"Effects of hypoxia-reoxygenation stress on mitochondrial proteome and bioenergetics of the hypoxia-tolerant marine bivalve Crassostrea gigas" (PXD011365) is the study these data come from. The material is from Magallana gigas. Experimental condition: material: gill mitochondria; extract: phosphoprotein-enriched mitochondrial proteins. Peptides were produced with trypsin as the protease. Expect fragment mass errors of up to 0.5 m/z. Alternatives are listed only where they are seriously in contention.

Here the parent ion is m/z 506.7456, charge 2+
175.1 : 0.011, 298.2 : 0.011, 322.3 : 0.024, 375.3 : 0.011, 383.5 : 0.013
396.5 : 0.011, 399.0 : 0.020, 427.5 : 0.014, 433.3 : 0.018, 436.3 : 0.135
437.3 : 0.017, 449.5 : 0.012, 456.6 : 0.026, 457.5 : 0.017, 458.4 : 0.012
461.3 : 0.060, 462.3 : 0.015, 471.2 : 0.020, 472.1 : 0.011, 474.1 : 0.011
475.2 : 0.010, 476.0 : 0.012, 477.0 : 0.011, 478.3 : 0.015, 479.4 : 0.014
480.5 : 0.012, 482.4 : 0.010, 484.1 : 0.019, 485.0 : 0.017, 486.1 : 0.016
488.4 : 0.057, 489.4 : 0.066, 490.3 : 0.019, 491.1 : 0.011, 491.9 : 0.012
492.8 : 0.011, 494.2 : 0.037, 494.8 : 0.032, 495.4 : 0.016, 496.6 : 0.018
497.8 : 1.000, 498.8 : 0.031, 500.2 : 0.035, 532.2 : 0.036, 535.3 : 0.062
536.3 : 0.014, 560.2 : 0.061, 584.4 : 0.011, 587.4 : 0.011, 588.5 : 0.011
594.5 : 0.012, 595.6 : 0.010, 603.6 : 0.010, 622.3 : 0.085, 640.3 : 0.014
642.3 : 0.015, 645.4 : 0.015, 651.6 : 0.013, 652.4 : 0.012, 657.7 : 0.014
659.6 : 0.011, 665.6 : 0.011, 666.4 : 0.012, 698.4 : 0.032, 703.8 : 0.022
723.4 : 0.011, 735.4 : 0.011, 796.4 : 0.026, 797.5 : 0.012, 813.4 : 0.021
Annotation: 322.3 y2, 436.3 y3, 535.3 y4, 698.4 y5, 461.3 b4-17, 560.2 b5-17, 497.8 p-18(2+), 437.3 y3 iso1, 462.3 b4-17 iso1, 536.3 y4 iso1
Call: QGEYVNFR
Posterior probability: 99%
PTMs: none | Elemental formula: C45H65N13O14 | Monoisotopic mass: 1011.4774 Da | Error: -0.7 ppm | Intensity explained: 56% | Bonds covered: 4 of 7 | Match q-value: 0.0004 | Residues whose order the peaks leave open: Q1-E3, F7-R8